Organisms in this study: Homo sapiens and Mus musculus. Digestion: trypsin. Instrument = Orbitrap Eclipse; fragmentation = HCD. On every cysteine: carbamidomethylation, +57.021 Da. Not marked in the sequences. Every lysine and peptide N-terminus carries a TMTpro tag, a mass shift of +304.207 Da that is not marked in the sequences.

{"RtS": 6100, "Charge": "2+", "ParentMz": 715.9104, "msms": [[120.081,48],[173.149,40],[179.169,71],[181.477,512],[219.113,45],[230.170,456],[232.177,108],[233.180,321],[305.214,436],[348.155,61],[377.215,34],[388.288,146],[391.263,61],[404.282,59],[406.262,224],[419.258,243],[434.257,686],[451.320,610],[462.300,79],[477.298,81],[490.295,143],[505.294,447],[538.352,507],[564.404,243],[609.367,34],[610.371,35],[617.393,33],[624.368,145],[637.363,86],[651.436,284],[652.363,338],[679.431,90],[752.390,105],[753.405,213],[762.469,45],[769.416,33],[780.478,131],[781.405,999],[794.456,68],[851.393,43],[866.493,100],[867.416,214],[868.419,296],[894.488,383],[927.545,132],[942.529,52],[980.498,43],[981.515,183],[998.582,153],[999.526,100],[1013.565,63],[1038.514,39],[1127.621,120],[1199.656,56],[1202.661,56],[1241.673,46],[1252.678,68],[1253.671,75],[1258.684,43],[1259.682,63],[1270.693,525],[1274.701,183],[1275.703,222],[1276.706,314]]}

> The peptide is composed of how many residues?
The peptide has 7 residues.

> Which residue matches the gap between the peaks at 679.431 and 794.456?
A residue mass of 115.027, that of aspartate (D), matches the observed gap of 115.025.

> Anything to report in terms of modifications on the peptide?
None to report.

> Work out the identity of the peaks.
451.320 [y1 +K] | 564.404 [y2 +L] | 679.431 [y3 +D] | 794.456 [y4 +D] | 419.258 [b1 +N] | 490.295 [b2 +A] | 637.363 [b3 +F] | 752.390 [b4 +D] | 867.416 [b5 +D] | 980.498 [b6 +L] | 391.263 [a1] | 462.300 [a2] | 609.367 [a3] | 120.081 [F immonium] | 305.214 [intact tag]

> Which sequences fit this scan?
NAFDDLK
How sure: 99%
Could also be: -

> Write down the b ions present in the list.
b1, b2, b3, b4, b5 and b6.

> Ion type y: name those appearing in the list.
y1, y2, y3 and y4.

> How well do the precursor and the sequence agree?
Calc. m/z 715.9104, error 0.0 ppm.

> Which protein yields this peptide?
Leucine-rich repeat-containing protein 4B (LRRC4B, Q9NT99, Homo sapiens), residues 271 to 277 (not unique: other genes encoding it, 1).